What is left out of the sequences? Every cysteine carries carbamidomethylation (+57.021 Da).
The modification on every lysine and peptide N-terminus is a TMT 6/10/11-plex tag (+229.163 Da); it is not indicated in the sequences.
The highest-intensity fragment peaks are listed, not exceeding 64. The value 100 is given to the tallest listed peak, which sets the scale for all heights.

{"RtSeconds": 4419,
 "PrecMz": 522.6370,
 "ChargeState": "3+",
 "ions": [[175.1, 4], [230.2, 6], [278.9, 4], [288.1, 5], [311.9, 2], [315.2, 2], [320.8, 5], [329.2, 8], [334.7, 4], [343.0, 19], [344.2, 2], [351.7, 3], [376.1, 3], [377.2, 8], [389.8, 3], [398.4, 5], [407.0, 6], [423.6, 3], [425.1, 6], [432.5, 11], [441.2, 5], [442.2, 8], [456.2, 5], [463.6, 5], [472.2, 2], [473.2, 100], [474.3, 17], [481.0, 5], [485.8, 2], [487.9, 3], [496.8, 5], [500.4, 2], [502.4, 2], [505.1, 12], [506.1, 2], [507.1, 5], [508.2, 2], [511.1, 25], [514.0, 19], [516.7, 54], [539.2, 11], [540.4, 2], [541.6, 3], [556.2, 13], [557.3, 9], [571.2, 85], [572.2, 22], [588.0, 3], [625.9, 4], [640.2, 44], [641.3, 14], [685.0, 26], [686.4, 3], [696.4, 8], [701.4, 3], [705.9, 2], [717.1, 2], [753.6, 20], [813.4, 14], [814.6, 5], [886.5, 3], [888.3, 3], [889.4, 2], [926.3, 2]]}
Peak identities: {"y1": 175.1, "y2": 288.1, "y4": 539.2, "y5++": 320.8, "y6++": 377.2, "y7++": 441.2, "b1": 329.2, "b2": 442.2, "b5": 813.4, "b7++": 514.0, "b8++": 571.2, "b10++": 696.4, "y8++ or b7-H2O++": 505.1, "y5 or b9++": 640.2, "prec-H2O+++": 516.7, "y4 isotope": 540.4}
Best candidate: VLN[Deamidated]QQLTNHIR
Probability: 70%
Alternatives: VLNQ[Deamidated]QLTNHIR [30%]
Positional isomers that this scan does not fully resolve.

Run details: The study covers Homo sapiens and Mus musculus. Urea lysis, reduction/alkylation, methanol-chloroform precipitation, LysC/trypsin digestion, TMT10-plex labelling, basic-pH reversed-phase fractionation (12 fractions), nanoLC C18 with SPS-MS3 on an Orbitrap Fusion. Sample details: material: hippocampus; tmt channels: Ubqln2 knockout and wild type littermates mixed; method: TMT10-plex SPS-MS3, Orbitrap Fusion; fraction: 12. Cleavage enzyme: trypsin. The fragmentation method was CID. Fragment masses are of low resolution, good to about 0.5 m/z.